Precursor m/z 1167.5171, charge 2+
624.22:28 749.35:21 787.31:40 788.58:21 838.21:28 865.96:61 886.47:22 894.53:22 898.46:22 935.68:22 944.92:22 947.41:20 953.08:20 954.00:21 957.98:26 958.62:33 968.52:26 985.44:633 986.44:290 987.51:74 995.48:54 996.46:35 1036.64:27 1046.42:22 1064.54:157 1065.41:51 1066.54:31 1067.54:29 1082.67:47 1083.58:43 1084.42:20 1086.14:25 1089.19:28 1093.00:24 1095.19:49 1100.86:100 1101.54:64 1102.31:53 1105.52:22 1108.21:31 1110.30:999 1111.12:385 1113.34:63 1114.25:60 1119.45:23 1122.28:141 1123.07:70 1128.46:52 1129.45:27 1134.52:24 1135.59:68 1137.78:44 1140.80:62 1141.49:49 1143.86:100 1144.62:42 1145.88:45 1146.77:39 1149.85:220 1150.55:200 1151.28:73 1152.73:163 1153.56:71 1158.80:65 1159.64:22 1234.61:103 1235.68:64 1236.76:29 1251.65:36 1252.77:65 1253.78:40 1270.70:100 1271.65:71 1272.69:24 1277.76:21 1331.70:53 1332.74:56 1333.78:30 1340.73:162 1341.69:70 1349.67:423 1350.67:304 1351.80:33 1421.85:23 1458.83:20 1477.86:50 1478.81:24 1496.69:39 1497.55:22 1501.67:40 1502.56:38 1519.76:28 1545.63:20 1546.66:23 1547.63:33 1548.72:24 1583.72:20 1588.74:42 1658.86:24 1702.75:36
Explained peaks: no assignments
Candidate: no peptide assigned
Precursor neutral mass: 2333.020 Da

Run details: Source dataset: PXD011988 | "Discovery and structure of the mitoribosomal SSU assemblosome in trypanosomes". Sampled organism(s): Trypanosoma brucei brucei TREU927. Experimental condition: strain: TREU927; material: affinity-purified mitoribosomal small subunit assembly intermediate. Proteins were subjected to digestion with trypsin. Acquisition instrument: LTQ Orbitrap Elite. Fragments were measured at unit resolution, so match them within 0.5 m/z.